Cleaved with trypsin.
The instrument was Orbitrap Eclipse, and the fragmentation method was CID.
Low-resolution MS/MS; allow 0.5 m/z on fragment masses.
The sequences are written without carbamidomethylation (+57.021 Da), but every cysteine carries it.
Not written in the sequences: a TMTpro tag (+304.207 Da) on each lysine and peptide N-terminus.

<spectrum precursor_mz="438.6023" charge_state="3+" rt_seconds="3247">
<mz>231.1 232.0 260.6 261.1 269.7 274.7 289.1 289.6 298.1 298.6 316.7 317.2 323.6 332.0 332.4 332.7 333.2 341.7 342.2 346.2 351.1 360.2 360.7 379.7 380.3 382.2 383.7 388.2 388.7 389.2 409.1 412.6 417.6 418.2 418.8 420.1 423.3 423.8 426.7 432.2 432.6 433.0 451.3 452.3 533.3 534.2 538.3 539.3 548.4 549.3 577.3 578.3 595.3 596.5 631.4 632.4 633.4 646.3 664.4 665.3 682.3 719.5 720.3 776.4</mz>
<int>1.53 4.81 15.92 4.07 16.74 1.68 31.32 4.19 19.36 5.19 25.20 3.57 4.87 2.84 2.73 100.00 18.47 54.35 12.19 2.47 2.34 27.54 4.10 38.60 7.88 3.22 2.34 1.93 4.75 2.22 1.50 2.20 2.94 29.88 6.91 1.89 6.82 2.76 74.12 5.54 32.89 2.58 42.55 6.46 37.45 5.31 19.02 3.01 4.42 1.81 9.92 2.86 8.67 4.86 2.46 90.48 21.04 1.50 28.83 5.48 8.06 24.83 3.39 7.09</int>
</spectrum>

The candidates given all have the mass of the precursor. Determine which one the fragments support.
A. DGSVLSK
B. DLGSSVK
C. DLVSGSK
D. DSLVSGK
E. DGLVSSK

Answer: C
Ion types: b and y; matched: 6 for A, 3 for B, 12 for C, 5 for D and 6 for E.

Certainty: firm
Peaks accounted for: 451.3 y1, 538.3 y2, 269.7 y2(2+), 595.3 y3, 298.1 y3(2+), 682.3 y4, 341.7 y4(2+), 533.3 b2, 632.4 b3, 316.7 b3(2+), 719.5 b4, 360.2 b4(2+), 776.4 b5, 388.7 b5(2+), 577.3 y3-18, 664.4 y4-18, 379.7 b5-18(2+), 333.2 y4-17(2+) or y4-18(2+), 452.3 y1 isotope, 534.2 b2 isotope, 539.3 y2 isotope, 633.4 b3 isotope, 665.3 y4-18 isotope, 720.3 b4 isotope